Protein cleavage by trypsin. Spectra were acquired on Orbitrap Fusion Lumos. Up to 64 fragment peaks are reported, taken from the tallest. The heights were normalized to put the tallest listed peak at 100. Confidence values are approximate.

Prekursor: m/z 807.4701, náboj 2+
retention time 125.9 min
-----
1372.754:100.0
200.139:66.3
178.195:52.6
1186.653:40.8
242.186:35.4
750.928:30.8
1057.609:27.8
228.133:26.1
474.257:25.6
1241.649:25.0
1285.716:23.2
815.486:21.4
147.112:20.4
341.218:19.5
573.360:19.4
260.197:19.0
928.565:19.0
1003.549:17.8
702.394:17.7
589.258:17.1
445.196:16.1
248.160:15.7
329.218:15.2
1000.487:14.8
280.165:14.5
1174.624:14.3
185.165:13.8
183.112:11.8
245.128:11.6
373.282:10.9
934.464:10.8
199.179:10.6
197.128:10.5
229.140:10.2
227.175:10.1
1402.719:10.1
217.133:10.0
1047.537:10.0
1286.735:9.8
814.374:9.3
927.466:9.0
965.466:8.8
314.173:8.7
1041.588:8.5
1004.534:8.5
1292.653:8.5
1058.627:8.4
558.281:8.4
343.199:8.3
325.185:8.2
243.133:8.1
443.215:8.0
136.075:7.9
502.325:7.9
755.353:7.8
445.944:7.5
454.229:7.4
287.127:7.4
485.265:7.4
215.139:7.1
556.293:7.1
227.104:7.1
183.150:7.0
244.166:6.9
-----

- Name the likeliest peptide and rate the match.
  1. IKSVEELLEAELLK (99%)

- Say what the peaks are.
  - 147.112: y1
- 199.179: int(LL-28)
- 215.139: int(EL-28)
- 227.175: int(LL)
- 242.186: b2
- 243.133: int(EL)
- 260.197: y2
- 314.173: int(LEA)
- 329.218: b3
- 373.282: y3
- 443.215: int(LEAE)
- 445.196: int(SVEE)
- 502.325: y4
- 573.360: y5
- 702.394: y6
- 750.928: y13^2+
- 815.486: y7
- 928.565: y8
- 1041.588: b9
- 1057.609: y9
- 1186.653: y10
- 1241.649: b11
- 1285.716: y11
- 1372.754: y12

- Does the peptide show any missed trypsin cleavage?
  1, after K2.

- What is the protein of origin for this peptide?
  Kinectin (KTN1, Q86UP2), residues 810 to 823.